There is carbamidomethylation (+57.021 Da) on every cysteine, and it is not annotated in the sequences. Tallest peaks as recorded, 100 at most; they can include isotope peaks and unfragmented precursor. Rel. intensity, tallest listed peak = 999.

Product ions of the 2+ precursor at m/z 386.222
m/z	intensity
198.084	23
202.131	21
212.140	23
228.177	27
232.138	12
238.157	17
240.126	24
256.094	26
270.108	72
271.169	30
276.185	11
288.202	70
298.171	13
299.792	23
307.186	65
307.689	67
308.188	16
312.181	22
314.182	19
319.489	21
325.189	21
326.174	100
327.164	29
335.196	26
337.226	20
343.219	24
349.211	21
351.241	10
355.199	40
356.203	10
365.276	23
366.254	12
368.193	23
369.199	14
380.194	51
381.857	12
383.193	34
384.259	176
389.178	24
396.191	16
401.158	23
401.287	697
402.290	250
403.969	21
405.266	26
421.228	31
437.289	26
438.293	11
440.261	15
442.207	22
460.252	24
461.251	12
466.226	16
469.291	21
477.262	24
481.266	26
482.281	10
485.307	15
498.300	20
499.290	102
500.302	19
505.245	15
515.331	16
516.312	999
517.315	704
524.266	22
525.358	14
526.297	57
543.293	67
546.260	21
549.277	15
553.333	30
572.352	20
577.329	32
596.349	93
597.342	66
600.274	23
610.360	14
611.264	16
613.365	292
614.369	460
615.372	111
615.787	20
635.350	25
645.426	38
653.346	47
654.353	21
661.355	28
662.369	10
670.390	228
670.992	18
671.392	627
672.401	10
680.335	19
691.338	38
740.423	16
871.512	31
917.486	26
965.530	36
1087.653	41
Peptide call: TGPDLLR (prob. 0.99)
Modified residues: none
Monoisotopic mass: 770.4287 Da
Bond coverage: 5 of 6
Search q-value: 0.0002
Order not fixed by the main ion series: L6-R7
Fragment assignments:
516.31,y4
517.32,y4+i
401.29,y3
613.37,y5
402.29,y3+i
670.39,y6
384.26,y3-NH3
499.29,y4-NH3
270.11,internal GPD
288.20,y2
307.19,y5²⁺
383.19,internal GPDL
498.30,y4-H2O
466.23,b5-H2O

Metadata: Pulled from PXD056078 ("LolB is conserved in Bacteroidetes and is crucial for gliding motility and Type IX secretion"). Taxonomy: Flavobacterium johnsoniae. Peptides were produced with trypsin as the protease. For these measurements the instrument was timsTOF Pro.